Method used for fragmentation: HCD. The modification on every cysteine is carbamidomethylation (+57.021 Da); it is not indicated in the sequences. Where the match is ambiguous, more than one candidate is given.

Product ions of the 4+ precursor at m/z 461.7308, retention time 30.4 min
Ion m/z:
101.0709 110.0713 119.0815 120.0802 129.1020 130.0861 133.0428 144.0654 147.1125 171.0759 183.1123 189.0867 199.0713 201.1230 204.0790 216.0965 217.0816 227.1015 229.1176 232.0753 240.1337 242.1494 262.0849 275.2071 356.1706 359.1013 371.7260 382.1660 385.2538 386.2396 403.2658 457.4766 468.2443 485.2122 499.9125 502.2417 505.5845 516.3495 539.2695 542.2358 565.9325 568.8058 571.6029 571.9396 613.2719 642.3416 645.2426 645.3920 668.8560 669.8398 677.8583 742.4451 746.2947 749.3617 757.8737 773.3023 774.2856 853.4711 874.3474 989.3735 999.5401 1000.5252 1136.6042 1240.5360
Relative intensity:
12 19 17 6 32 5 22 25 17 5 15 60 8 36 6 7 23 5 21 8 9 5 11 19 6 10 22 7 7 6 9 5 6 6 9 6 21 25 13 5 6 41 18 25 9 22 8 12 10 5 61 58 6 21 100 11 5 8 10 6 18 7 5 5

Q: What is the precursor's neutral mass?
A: 1842.894 Da, obtained as 4 × (m/z − 1.00728).

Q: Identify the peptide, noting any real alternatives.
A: LDTCAFHEQPELQKK - 99%

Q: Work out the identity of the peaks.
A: 147.11 is y1 | 275.21 is y2 | 403.27 is y3 | 516.35 is y4 | 645.39 is y5 | 742.45 is y6 | 371.73 is y6^2 | 999.54 is y8 | 1136.60 is y9 | 568.81 is y9^2 | 642.34 is y10^2 | 677.86 is y11^2 | 757.87 is y12^2 | 505.58 is y12^3 | 539.27 is y13^3 | 229.12 is b2 | 129.10 is y1-18 | 130.09 is y1-17 | 385.25 is y3-18 | 386.24 is y3-17 | 853.47 is y7-17 | 668.86 is y11-18^2 | 749.36 is y12-17^2 | 201.12 is a2 | 457.48 is precursor-17^4 | 189.09 is int DT-28 | 199.07 is int DT-18 | 204.08 is int CA-28 | 217.08 is int DT | 227.10 is int PE | 232.08 is int CA | 242.15 is int LQ | 262.08 is int TC | 356.17 is int AFH | 468.24 is int QPEL | 485.21 is int AFHE | 542.24 is int FHEQ | 101.07 is immonium Q | 110.07 is immonium H | 120.08 is immonium F | 133.04 is immonium C(cam)

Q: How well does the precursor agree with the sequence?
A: A theoretical m/z of 461.7306 puts the error at +0.4 ppm.

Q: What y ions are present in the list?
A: y1, y2, y3, y4, y5, y6, y8, y9, y10, y11, y12 and y13.

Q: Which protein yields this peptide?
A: Cystatin-S (CST4, P01036), residues 101 to 115; it is shared, with other genes numbering 2.